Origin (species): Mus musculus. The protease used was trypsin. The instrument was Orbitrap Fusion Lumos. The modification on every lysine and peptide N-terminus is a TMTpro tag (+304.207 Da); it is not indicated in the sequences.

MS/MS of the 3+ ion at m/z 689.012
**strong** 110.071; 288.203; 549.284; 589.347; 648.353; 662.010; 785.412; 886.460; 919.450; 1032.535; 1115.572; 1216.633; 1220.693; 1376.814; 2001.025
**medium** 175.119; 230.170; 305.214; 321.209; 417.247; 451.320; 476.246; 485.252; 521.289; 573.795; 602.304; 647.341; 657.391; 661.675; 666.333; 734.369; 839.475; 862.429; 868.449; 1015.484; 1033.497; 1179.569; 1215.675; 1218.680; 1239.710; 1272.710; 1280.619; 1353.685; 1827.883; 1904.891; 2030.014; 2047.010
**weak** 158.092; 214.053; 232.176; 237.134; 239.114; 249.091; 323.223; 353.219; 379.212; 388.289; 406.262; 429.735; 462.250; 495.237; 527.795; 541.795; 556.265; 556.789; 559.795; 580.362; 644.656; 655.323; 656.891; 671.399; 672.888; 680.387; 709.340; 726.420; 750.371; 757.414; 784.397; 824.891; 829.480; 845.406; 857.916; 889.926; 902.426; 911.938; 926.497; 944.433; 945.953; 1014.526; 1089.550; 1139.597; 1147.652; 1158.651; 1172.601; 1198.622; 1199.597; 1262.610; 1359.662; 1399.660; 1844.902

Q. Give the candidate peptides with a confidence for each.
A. N[+0.9840]EVHTM[+15.9949]LGQSTEEIR (98%)

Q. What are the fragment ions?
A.
ion	m/z
H immonium	110.071
y1-NH3	158.092
y1	175.119
internal VH	237.134
internal HT	239.114
internal TM[+15.9949]	249.091
y2	288.203
whole tag	305.214
y3	417.247
a2	521.289
b2	549.284
b7^2+	573.795
b8^2+	602.304
y5	647.341
b3	648.353
b9^2+	666.333
y12^2+	709.340
y6	734.369
a4	757.414
b4	785.412
b12^2+	824.891
y7-NH3	845.406
y7	862.429
b5-H2O	868.449
b5	886.460
y8-NH3	902.426
y8	919.450
b14^2+	945.953
y9-H2O	1014.526
b6-H2O	1015.484
y9	1032.535
b6	1033.497
y10-CH4SO	1115.572
b8-CH4SO	1139.597
y10	1179.569
y11-H2O	1262.610
y11	1280.619
y12-CH4SO	1353.685
y12-H2O	1399.660

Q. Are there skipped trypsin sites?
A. Zero missed sites.